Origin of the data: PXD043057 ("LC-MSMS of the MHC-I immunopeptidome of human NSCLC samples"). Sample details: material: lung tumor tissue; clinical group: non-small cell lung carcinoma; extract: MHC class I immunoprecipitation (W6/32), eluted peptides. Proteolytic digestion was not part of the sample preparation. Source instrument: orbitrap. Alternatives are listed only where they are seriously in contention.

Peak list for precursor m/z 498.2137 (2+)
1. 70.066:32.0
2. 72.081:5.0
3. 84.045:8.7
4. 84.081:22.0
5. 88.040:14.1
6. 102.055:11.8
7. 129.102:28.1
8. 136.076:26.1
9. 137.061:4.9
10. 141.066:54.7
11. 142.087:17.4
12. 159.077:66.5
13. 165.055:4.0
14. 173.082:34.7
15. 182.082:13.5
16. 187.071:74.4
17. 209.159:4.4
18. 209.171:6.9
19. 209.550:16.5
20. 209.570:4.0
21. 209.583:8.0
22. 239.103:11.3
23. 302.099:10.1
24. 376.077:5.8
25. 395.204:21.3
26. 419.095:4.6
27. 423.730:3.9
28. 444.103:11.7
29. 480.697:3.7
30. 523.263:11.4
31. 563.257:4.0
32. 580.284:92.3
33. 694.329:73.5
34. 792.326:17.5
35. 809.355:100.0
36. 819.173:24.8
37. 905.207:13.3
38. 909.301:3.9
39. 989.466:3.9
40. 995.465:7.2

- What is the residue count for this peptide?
  Residues: 9.

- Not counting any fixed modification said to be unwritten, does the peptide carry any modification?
  No, there is none to report.

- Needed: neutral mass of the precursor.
  It is 994.413 Da, since (m/z − 1.00728) × 2 gives that value.

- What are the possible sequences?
  GEDNGQRGY - very strong, 99%

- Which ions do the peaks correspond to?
  809.36 is y7; 580.28 is y5; 187.07 is b2; 694.33 is y6; 159.08 is a2; 136.08 is Imm-Y; 395.20 is y3; 792.33 is y7-NH3; 88.04 is Imm-D; 182.08 is y1; 102.06 is Imm-E; 523.26 is y4; 239.10 is y2; 302.10 is b3; 84.05 is Imm-E-H2O; 563.26 is y5-NH3

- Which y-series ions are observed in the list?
  y1, y2, y3, y4, y5, y6 and y7.

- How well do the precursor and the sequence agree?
  theoretical_mz=498.2125; error=+2.4 ppm.